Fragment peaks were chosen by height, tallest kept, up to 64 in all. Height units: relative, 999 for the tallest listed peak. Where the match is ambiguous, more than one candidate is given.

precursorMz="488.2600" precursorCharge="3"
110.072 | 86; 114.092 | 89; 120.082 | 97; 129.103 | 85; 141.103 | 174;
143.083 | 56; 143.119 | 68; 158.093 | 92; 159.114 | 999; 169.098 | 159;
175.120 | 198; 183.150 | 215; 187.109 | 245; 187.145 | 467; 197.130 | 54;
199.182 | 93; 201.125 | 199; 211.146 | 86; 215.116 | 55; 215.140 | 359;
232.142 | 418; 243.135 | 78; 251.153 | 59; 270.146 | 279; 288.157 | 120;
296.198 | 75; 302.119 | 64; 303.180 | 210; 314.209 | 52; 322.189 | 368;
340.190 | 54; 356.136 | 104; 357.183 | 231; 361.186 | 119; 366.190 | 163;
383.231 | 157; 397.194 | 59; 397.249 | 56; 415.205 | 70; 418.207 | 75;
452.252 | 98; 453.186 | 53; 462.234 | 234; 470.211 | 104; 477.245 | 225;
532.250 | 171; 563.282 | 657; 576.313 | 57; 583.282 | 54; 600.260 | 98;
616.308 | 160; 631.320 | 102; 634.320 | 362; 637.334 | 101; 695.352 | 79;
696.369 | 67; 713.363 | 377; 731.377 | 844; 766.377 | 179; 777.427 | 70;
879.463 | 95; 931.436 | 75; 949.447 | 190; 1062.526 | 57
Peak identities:
ion	m/z
y1-NH3+	158.093
a2+	159.114
b2-H2O+	169.098
y1+	175.120
b2+	187.109
int. TL-CO	187.145
int. TL-H2O	197.130
int. VT	201.125
y2-NH3+	215.116
int. TL	215.140
y2+	232.142
b3-H2O+	270.146
b3+	288.157
int. VTL-H2O	296.198
int. VTL	314.209
y7-H2O++	357.183
y3+	361.186
y7++	366.190
b4-H2O+	383.231
y4+	462.234
y5+	563.282
y6-H2O+	616.308
y6+	634.320
y7-H2O+	713.363
y7+	731.377
y9-H2O+	931.436
y9+	949.447
y10+	1062.526
Top candidate: SVTLISMPATTEGR (99%)
Modified residues: none
Chemical formula: C61H107N17O22S
Matched intensity: 66%
Backbone bonds with an ion: 11 of 13
Source protein: LIM domain kinase 2 (LIMK2, P53671)
Location: 149-162
Observed mass: 1461.758 Da

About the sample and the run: The sample originates from Homo sapiens. Fragmentation method: HCD.